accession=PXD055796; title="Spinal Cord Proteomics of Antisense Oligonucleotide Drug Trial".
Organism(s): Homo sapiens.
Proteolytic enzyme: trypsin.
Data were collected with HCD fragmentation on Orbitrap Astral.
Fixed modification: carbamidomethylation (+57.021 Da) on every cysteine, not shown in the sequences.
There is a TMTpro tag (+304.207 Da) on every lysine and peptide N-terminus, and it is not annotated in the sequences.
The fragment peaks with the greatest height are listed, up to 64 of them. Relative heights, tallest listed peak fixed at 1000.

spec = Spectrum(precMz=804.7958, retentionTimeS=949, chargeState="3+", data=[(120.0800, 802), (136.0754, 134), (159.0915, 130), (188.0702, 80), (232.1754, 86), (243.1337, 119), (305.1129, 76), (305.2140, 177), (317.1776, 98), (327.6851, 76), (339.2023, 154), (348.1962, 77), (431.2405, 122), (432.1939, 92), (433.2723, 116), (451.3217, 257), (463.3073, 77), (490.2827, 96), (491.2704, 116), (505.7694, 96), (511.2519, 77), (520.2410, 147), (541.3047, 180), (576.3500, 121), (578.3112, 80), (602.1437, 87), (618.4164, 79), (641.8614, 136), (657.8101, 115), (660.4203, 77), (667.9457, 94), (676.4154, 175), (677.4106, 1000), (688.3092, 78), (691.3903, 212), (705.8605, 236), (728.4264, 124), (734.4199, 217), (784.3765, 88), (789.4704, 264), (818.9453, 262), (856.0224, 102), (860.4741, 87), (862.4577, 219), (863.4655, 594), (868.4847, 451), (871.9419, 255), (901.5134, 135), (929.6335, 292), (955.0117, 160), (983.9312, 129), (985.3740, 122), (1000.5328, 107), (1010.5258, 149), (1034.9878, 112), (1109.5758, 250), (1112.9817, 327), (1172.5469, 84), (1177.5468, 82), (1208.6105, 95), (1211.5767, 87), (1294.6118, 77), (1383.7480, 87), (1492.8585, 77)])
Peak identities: 451.3217 [y1] | 868.4847 [y13++] | 677.4106 [b3] | 734.4199 [b4] | 863.4655 [b5] | 1010.5258 [b6] | 120.0800 [Imm-F] | 305.2140 [tag ion]
Peptide: CLVGEFVSDVLLVPEK
Posterior probability: 90%
Other contenders: nothing close
Molecular formula: C98[13C]14H184N20[15N]4O31S | Theoretical neutral mass: 2411.3631 Da | Error: +1.0 ppm | Matched intensity: 33% | Cleavages seen: 5 of 15 | Taxon: Homo sapiens | Residues whose order the peaks leave open: C1-V3, V7-E15